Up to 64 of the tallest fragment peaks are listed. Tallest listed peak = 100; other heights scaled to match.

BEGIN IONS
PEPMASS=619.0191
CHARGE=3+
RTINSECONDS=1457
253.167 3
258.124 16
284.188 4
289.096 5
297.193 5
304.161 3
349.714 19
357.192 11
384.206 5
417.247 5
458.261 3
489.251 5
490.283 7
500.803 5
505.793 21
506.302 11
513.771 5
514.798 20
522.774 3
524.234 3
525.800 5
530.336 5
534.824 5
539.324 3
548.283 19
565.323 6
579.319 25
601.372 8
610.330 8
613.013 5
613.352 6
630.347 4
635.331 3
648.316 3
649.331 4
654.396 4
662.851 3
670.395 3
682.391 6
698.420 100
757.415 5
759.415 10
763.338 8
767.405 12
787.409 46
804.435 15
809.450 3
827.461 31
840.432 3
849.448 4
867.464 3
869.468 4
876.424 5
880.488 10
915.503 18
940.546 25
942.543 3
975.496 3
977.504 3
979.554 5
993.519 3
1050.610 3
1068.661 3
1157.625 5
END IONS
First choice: IRYDAPAKLEPALLER, 99%
Modified residues: none
Formula: C84H139N23O24
Calculated mass: 1854.0363 Da
Precursor mass error: -0.5 ppm
Share of listed intensity explained: 63%
Bonds covered: 8 of 15
Measured neutral mass: 1854.035 Da
Ion assignments:
- 304.161: y2
- 417.247: y3
- 601.372: y5
- 698.420: y6
- 349.714: y6^2
- 827.461: y7
- 940.546: y8
- 534.824: y9^2
- 548.283: b4
- 787.409: b7
- 915.503: b8
- 458.261: b8^2
- 514.798: b9^2
- 1157.625: b10
- 579.319: b10^2
- 809.450: y7-H2O
- 253.167: b2-NH3
- 505.793: b9-H2O^2
- 759.415: a7
- 613.013: precursor-H2O^3
- 297.193: int. PAK
- 613.352: precursor-H2O^3 13C

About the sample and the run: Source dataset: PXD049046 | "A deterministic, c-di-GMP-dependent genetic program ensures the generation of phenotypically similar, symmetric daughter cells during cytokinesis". Sampled organism(s): Myxococcus xanthus. Enzyme: trypsin. Instrument: Orbitrap Exploris 480; fragmentation: HCD.